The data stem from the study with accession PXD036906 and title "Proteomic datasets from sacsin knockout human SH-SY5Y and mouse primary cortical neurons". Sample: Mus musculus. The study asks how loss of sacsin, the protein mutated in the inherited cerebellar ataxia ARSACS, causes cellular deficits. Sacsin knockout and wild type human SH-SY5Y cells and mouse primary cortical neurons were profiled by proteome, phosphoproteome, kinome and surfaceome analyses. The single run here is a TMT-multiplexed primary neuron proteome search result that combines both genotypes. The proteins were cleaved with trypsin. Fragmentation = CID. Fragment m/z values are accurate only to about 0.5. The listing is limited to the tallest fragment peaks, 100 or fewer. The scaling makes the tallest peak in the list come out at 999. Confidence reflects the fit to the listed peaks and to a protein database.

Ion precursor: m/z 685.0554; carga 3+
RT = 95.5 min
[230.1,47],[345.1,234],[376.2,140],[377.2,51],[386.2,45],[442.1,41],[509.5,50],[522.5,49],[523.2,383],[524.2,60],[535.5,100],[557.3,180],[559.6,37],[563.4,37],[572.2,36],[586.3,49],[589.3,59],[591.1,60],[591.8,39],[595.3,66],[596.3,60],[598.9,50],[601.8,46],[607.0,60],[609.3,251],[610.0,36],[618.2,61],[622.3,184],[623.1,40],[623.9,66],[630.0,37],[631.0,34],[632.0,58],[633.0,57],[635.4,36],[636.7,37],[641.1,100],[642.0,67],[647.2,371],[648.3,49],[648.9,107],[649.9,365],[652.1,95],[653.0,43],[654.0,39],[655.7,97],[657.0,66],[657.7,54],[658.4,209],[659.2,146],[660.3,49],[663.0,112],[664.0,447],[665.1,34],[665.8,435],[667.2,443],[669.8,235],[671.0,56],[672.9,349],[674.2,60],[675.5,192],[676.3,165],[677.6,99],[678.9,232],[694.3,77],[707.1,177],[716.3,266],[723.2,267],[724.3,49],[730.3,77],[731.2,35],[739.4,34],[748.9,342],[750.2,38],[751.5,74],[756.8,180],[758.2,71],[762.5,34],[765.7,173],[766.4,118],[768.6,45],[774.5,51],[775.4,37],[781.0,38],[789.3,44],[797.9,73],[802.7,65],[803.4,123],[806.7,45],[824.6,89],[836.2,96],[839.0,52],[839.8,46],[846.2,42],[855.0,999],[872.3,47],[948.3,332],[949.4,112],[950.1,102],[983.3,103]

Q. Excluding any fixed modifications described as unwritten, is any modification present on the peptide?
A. Yes, specifically a TMT 6/10/11-plex tag on the N-terminus and a TMT 6/10/11-plex tag on K15.

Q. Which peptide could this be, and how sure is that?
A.
1. (tmt)-DPDRGYGAGVITVFK(tmt) [high]

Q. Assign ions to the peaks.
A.
m/z 376.2: y1
m/z 523.2: y2
m/z 622.3: y3
m/z 723.2: y4
m/z 836.2: y5
m/z 748.9: y12²⁺
m/z 855.0: y14²⁺
m/z 345.1: b1
m/z 442.1: b2
m/z 557.3: b3
m/z 609.3: b10²⁺
m/z 665.8: b11²⁺
m/z 716.3: b12²⁺
m/z 765.7: b13²⁺
m/z 756.8: b13-H2O²⁺
m/z 377.2: y1 iso1
m/z 524.2: y2 iso1
m/z 724.3: y4 iso1

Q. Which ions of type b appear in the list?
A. b1, b2, b3, b10, b11, b12 and b13.

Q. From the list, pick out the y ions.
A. y1, y2, y3, y4, y5, y12 and y14.